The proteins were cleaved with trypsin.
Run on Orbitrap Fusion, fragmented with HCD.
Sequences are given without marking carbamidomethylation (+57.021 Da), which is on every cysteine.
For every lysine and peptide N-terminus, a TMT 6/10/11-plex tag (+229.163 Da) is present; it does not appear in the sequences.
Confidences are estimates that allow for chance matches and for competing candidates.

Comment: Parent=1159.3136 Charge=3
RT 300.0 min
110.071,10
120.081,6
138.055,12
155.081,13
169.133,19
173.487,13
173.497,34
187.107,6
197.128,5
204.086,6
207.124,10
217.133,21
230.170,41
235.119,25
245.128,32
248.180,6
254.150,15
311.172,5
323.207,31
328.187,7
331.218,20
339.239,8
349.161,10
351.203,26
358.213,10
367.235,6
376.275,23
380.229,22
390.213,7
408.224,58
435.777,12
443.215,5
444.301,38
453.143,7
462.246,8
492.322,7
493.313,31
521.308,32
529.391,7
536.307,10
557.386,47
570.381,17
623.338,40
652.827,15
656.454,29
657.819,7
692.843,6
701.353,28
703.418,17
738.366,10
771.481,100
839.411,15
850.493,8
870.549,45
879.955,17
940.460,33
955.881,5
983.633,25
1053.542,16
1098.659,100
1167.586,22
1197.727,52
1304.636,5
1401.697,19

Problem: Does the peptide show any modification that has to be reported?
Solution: Modifications to report: none.

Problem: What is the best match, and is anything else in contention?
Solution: TIIVDVLDVPGPVGIPFLPHNLTTDSCK
Estimated probability: 0.99

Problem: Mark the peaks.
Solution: 376.275 (y1+); 536.307 (y2+); 623.338 (y3+); 738.366 (y4+); 839.411 (y5+); 940.460 (y6+); 1053.542 (y7+); 1167.586 (y8+); 1304.636 (y9+); 652.827 (y9++); 1401.697 (y10+); 701.353 (y10++); 879.955 (y13++); 331.218 (b1+); 444.301 (b2+); 557.386 (b3+); 656.454 (b4+); 771.481 (b5+); 870.549 (b6+); 983.633 (b7+); 1098.659 (b8+); 1197.727 (b9+); 692.843 (y10-NH3++); 529.391 (a3+); 155.081 (int PG); 169.133 (int VP-CO); 197.128 (int VP); 207.124 (int PH-CO); 217.133 (int PF-CO); 235.119 (int PH); 245.128 (int PF); 254.150 (int VPG); 311.172 (int GPVG); 328.187 (int IVD); 349.161 (int PHN); 351.203 (int VPGP); 358.213 (int IPF); 367.235 (int PVGI); 408.224 (int PGPVG); 443.215 (int DVLD); 462.246 (int LPHN); 521.308 (int PGPVGI); 110.071 (imm H); 120.081 (imm F); 230.170 (tag ion)

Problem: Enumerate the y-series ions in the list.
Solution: y1, y2, y3, y4, y5, y6, y7, y8, y9, y10 and y13.